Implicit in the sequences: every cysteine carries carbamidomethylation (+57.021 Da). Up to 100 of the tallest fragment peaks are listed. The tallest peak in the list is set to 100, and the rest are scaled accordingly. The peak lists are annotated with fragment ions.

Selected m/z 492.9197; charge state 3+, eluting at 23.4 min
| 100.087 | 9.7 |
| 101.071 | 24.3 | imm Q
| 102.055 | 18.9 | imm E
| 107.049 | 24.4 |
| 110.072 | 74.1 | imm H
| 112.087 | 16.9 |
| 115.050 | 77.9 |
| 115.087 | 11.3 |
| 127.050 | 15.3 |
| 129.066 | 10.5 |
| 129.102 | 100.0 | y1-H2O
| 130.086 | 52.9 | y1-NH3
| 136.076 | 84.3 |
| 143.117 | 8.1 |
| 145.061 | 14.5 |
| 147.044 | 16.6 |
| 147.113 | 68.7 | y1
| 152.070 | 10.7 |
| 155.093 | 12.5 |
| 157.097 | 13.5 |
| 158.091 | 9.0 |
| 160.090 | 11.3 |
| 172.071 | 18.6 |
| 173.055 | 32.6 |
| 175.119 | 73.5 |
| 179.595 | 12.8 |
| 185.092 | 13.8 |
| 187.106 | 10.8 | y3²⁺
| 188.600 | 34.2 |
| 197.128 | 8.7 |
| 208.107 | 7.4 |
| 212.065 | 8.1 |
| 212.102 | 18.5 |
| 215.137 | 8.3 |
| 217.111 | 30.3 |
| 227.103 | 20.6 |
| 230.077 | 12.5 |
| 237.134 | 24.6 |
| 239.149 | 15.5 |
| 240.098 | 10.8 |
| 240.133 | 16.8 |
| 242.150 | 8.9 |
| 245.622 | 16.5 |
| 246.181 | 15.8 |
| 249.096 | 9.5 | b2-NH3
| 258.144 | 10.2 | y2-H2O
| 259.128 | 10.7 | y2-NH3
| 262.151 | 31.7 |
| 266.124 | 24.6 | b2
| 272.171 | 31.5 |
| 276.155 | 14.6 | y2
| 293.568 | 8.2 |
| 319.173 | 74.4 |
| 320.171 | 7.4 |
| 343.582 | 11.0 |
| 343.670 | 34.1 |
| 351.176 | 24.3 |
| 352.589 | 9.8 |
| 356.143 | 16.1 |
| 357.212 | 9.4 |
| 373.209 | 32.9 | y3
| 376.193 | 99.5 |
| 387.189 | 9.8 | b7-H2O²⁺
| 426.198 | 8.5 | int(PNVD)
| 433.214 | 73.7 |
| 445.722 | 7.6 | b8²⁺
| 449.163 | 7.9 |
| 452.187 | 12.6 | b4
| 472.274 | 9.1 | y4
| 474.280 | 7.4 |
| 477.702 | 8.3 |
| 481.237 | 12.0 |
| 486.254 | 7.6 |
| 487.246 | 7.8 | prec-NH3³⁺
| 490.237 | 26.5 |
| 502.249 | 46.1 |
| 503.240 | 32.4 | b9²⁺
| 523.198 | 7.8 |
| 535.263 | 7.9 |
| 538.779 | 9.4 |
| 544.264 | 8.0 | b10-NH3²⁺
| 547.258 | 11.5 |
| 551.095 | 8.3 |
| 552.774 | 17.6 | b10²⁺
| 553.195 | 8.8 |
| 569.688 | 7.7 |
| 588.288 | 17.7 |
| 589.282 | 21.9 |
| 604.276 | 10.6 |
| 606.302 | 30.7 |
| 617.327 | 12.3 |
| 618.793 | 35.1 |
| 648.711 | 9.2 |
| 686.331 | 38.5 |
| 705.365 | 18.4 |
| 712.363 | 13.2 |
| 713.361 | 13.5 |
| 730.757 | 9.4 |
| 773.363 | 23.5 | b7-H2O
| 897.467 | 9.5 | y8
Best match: HQADKPNVDVPEK
Probability: 99%
Alternatives: n/a
Cleavages seen: 8 of 12 | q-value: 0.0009 | Protein: TATA element modulatory factor 1 TATA binding domain-containing protein (AXG93_3017s1040, A0A176WHG9) | Protein positions: 93-105 | Neutral mass: 1475.737 Da

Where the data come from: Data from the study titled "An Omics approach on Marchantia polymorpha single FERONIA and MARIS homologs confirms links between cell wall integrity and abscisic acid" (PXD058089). The origin of the sample is Marchantia polymorpha. Recorded for this sample: run type: fraction series; material: thallus with rhizoids; pooled conditions: Tak-1, Tak-2, Mpfer-1, Mpmri-1; extract: strong cation exchange fractionation; fraction: SCX fraction 7. The peptides result from digestion with trypsin. Instrument = Q Exactive Plus; fragmentation = HCD.